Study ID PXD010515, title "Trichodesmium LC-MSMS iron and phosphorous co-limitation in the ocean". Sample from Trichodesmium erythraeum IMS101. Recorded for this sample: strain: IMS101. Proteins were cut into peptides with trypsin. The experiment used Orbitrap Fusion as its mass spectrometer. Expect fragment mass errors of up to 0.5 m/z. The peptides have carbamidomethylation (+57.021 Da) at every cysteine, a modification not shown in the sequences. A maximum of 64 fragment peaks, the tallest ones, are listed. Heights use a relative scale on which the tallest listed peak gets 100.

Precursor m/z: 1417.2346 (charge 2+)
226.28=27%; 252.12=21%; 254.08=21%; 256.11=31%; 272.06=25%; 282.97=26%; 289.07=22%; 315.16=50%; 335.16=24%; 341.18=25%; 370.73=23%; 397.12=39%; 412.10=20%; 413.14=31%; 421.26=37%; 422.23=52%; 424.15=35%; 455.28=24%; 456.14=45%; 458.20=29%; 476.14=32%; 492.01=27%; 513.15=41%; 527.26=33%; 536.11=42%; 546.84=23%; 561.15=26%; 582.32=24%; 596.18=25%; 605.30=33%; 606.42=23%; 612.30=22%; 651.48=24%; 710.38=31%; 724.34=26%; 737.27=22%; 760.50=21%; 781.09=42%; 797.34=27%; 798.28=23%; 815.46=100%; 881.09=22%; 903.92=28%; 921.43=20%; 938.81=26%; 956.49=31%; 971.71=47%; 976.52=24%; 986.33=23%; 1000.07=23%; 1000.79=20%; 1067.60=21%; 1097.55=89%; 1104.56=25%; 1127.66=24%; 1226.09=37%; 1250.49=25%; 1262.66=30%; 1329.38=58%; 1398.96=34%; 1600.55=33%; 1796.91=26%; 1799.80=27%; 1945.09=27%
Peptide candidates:
#1 DPWGAPLANPPLLETLAFDPILANCK (prob. 90%)
Molecular formula: C131H201N31O37S
Precursor mass error: +0.9 ppm
Share of listed intensity explained: 18%
Bond coverage: 7 of 25
Source protein: Glycogen debranching enzyme GlgX (Tery_5016, Q10UZ6)
Location: 359-384
Organism: Trichodesmium erythraeum
Observed mass: 2832.455 Da
Residues the ladder does not order: D1-G4, P6-L7, A8-N9, P10-D19, P20-I21, L22-A23, N24-K26
Marked peaks: 289.07: y(2)-H2O | 421.26: y(3) | 456.14: b(4) | 527.26: b(5) | 605.30: y(5) | 737.27: b(7) | 815.46: y(7) | 956.49: y(17)^2 | 1796.91: y(16)-H2O